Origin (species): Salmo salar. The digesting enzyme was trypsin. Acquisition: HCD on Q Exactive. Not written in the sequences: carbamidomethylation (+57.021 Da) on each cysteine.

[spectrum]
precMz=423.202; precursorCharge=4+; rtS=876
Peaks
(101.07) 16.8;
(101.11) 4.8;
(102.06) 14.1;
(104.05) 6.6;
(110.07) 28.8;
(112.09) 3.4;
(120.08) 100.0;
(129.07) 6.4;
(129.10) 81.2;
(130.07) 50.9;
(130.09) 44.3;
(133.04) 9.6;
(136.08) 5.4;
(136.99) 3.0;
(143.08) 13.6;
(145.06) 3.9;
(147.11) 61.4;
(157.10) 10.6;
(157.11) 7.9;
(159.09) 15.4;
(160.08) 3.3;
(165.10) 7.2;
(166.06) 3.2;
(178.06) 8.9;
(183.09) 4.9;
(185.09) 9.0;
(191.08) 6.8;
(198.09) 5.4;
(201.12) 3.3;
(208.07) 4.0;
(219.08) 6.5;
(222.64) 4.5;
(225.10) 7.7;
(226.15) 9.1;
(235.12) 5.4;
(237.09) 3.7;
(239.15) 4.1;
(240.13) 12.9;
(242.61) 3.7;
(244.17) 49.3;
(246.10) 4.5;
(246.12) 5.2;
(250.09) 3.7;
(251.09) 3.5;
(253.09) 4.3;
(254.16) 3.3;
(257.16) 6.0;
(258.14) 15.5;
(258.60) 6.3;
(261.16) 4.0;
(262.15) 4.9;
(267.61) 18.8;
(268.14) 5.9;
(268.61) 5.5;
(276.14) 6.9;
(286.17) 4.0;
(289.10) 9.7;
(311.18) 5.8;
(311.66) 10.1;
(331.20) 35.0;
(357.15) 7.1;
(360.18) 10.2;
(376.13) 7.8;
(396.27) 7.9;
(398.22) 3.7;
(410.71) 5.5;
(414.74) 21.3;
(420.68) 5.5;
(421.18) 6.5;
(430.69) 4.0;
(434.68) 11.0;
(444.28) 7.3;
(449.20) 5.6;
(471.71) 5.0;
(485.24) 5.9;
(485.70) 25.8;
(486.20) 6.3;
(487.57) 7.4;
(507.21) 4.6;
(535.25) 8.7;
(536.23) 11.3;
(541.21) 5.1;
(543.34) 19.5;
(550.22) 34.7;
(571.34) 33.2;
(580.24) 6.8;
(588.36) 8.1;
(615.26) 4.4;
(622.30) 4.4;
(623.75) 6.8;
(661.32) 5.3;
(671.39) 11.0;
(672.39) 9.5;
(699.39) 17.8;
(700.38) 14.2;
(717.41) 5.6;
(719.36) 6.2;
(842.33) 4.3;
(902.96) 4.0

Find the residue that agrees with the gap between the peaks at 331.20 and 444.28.
The gap comes to 113.08. The residue that fits is leucine or isoleucine (L/I), residue mass 113.08.

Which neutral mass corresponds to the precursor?
Neutral mass: 1688.779 Da; formula: (m/z − 1.00728) × 4.

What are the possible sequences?
SGSHDSRDQEFISPK (near certain)

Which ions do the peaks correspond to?
Q immonium: 101.07
K immonium: 101.11
E immonium: 102.06
H immonium: 110.07
R-NH3 immonium: 112.09
F immonium: 120.08
y1-H2O: 129.10
y1-NH3: 130.09
b2: 145.06
y1: 147.11
y3-H2O^2: 157.10
y4^2: 222.64
y2-H2O: 226.15
y2: 244.17
y3: 331.20
y4: 444.28
b9^2: 485.70
b10-H2O^2: 541.21
b10^2: 550.22
b11^2: 623.75
y11^2: 661.32